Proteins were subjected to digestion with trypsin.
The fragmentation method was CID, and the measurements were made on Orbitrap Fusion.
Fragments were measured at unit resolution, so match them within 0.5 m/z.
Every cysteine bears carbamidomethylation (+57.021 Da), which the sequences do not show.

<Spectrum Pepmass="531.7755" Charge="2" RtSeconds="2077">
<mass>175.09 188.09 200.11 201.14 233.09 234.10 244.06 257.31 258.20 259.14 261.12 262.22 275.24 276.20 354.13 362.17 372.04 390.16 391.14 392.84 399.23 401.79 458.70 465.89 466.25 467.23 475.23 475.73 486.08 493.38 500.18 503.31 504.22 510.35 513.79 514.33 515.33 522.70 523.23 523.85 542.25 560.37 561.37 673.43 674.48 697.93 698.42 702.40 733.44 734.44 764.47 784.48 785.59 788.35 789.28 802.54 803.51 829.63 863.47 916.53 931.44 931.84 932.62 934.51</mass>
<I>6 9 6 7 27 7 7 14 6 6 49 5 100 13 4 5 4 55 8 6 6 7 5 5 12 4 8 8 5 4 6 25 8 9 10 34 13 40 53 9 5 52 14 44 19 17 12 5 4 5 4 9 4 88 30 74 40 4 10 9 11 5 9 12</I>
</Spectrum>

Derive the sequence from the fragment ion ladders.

The precursor sits at m/z 531.7755 with charge 2+, so the neutral mass is 1061.536 Da.

For the y series, read from the C-terminus and start from water plus a proton (19.018):
y2 275.24: +256.22 = possibly K/Q + K/Q
y4 503.31: +228.07 = a gap that fits D + L/I, or E + V, or M + P, or N + N (order open)
y5 560.37: +57.06 = G
y6 673.43: +113.06 = L/I
y7 802.54: +129.11 = E
y8 931.44: +128.90 = E
From the end of the y ladder to the whole peptide (MH+): 131.10 = M

b series, reading in from the N-terminus, initial value a proton (1.007):
b2 261.12: +260.11 = a gap that fits E + M, or F + L/I, or L/I + M(+15.99), or P + Y (order open)
b 788.35: +527.23 = residues not identified by this step
b 916.53: +128.18 = K/Q
Beyond the last b ion, up to the whole peptide (MH+, less water): 128.00 = K/Q

The steps fix MEELG[228.07](K/Q)(K/Q), where a mass stands for residues that they leave open. Leu and Ile weigh the same, so both are written L.

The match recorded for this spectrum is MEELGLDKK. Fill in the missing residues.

The gap of 228.07 is LD, calculated 228.111.
Calculated mass 1061.543 Da; observed 1061.536 Da.

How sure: 99%
Fragment annotation: 275.24 [y2]; 503.31 [y4]; 560.37 [y5]; 673.43 [y6]; 802.54 [y7]; 401.79 [y7^2]; 931.44 [y8]; 466.25 [y8^2]; 261.12 [b2]; 788.35 [b7]; 916.53 [b8]; 257.31 [y2-H2O]; 784.48 [y7-H2O]; 542.25 [b5-H2O]; 233.09 [a2]; 362.17 [a3]; 475.23 [a4]; 390.16 [b3 or y3]; 523.23 [parent-H2O^2]; 504.22 [y4 13C]; 561.37 [y5 13C]; 674.48 [y6 13C]; 785.59 [y7-H2O 13C]; 789.28 [b7 13C]; 803.51 [y7 13C]